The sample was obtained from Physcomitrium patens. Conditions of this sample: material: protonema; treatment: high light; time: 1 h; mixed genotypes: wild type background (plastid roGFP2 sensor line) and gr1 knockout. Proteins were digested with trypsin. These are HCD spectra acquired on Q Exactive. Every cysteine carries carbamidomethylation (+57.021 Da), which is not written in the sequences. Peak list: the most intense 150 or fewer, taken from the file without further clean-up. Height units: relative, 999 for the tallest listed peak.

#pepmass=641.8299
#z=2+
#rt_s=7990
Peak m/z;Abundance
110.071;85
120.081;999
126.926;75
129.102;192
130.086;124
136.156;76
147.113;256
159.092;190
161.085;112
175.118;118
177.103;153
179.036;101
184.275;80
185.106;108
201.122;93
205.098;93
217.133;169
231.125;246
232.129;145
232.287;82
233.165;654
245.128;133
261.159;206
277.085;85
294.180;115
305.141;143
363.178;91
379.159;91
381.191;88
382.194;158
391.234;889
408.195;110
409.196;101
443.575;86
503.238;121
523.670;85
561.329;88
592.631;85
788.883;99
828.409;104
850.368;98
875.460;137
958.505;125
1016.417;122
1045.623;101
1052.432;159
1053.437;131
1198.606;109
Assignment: FLM(ox)ENAGIPFK - firm, 99%
Modifications: oxidation on M3
Molecular formula: C60H91N13O16S
Mass error: +1.9 ppm
Matched intensity: 52%
Bond coverage: 5 of 10
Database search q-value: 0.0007
Protein match: Protein disulfide-isomerase (LOC112288618, Q8LSK4)
Neutral mass: 1281.645 Da
Stretches of unproven order: F1-L2, E4-I8
Assigned peaks:
- F immonium, 120.08
- y1-H2O, 129.10
- y1-NH3, 130.09
- y1, 147.11
- internal PF-CO, 217.13
- a2, 233.17
- internal PF, 245.13
- b2, 261.16
- internal M(ox)E, 277.09
- y2, 294.18
- y3, 391.23
- b3, 408.20
- y9-NH3^2, 503.24
- y8, 875.46